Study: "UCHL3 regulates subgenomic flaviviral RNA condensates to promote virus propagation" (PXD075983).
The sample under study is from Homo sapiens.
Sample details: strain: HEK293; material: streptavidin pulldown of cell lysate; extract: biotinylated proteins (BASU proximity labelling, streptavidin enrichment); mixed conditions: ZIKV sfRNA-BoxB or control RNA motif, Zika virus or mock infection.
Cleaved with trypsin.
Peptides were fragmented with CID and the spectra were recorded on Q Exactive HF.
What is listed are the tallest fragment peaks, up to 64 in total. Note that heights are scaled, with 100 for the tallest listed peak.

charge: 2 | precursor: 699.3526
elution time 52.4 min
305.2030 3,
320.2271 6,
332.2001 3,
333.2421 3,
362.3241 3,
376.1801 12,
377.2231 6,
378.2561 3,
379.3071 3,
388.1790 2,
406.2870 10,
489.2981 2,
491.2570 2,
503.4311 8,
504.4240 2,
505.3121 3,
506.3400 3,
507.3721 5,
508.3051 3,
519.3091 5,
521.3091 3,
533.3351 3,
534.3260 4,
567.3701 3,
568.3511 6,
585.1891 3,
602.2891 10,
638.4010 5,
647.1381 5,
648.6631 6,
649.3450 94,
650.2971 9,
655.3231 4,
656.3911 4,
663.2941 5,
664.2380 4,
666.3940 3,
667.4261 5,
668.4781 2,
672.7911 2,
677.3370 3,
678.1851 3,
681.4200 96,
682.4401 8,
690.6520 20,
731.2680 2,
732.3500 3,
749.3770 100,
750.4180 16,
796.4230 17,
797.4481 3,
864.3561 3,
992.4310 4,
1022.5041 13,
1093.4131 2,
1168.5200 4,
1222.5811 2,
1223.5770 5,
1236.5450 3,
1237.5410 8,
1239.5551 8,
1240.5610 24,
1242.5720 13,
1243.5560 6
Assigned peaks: y3 +SNR 376.1801; y5 +PE 602.2891; y6 +F 749.3770; y7 +D 864.3561; y8 +Q 992.4310; b2 +(+304.21)-TQ 534.3260; b3 +D 649.3450; b4 +F 796.4230; b6 +PE 1022.5041; b8 +SN 1223.5770; y6-NH3 732.3500; a1 378.2561; a2 506.3400
ID: (+304.21)-TQDFPESNR [99%]
Explained intensity: 43% | Bonds covered: 6 of 8 | Order not fixed by the main ion series: P5-E6, S7-N8